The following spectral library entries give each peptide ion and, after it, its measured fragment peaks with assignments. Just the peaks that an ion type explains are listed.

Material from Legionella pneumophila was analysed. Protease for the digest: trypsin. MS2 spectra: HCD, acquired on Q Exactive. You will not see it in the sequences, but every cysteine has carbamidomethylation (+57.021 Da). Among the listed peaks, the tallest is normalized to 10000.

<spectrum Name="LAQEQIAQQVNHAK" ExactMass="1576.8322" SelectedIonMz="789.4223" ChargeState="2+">
<masses>101.071 110.072 129.103 147.113 157.134 185.129 200.103 200.139 209.104 218.150 230.114 240.098 252.109 257.125 258.109 285.192 313.187 329.146 353.182 355.209 368.157 371.193 386.166 414.235 424.220 425.203 442.230 452.226 457.204 469.252 499.253 542.294 552.278 553.262 568.321 570.289 624.330 655.378 666.348 679.353 683.373 688.359 688.852 696.380 732.881 754.411 780.911 807.411 824.438 878.449 882.470 895.475 991.529 1008.559 1119.591 1136.618 1247.651 1248.636 1265.660</masses>
<heights>3521 249 227 273 859 2037 1550 210 338 1029 286 733 270 195 2350 203 3259 677 751 1512 303 360 1396 298 340 266 2104 690 468 2903 240 331 311 1346 1021 2242 198 188 543 1287 1301 644 362 1769 213 327 242 1460 2578 1455 318 10000 603 4482 924 1888 332 626 2078</heights>
<assignment>"immonium Q" "immonium H" "y1-H2O" "y1" "a2" "b2" "int(AQ)" "y2-H2O" "int(HA)" "y2" "int(QE-CO)" "int(QE-H2O)" "int(NH)" "int(QQ)" "int(QE)" "a3" "b3" "int(AQE)" "int(EQI-H2O)" "y3" "int(QEQ-H2O)" "int(EQI)" "int(QEQ)" "a4" "b4-H2O" "b4-NH3" "b4" "y4-NH3" "int(AQEQ)" "y4" "int(QEQI)" "a5" "b5-H2O" "b5-NH3" "y5" "b5" "y11-H2O^2" "a6" "b6-NH3" "y6-NH3" "b6" "y12-H2O^2" "y12-NH3^2" "y6" "y13^2" "b7" "prec-NH3^2" "y7-NH3" "y7" "y8-NH3" "b8" "y8" "y9-NH3" "y9" "y10-NH3" "y10" "y11-H2O" "y11-NH3" "y11"</assignment>
</spectrum>
Assignment confidence: 0.99